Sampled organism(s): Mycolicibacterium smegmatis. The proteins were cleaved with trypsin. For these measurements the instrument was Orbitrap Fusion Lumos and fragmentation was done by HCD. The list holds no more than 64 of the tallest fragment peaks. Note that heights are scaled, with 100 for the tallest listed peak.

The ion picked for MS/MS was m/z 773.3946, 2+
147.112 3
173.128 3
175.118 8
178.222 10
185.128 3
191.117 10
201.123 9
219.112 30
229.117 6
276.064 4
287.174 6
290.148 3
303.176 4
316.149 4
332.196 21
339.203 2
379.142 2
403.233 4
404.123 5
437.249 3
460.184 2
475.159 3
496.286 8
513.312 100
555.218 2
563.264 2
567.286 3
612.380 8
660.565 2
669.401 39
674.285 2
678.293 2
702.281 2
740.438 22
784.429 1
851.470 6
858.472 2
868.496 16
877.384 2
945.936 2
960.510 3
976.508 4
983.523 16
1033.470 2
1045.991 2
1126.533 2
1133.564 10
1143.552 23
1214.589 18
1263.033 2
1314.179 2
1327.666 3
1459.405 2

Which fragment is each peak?
175.118 y1 | 185.128 internal AL | 191.117 a2 | 219.112 b2 | 276.064 internal C(+57.02)D | 303.176 y2 | 332.196 b3 | 339.203 internal PLQ | 403.233 b4 | 404.123 internal C(+57.02)DQ | 460.184 internal LAC(+57.02)D | 475.159 internal AC(+57.02)DQ | 496.286 y4-17 | 513.312 y4 | 563.264 b5 | 612.380 y5 | 669.401 y6 | 678.293 b6 | 740.438 y7 | 851.470 y8-17 | 868.496 y8 | 877.384 b8 | 983.523 y9 | 1033.470 b10 | 1126.533 y10-17 | 1143.552 y10 | 1214.589 y11 | 1327.666 y12

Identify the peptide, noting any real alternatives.
FALAC(+57.02)DQAGVPLQR
Posterior probability: 0.99

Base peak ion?
Assignment for m/z 513.312: y4, i.e. the last 4 residues (PLQR), charge 1+.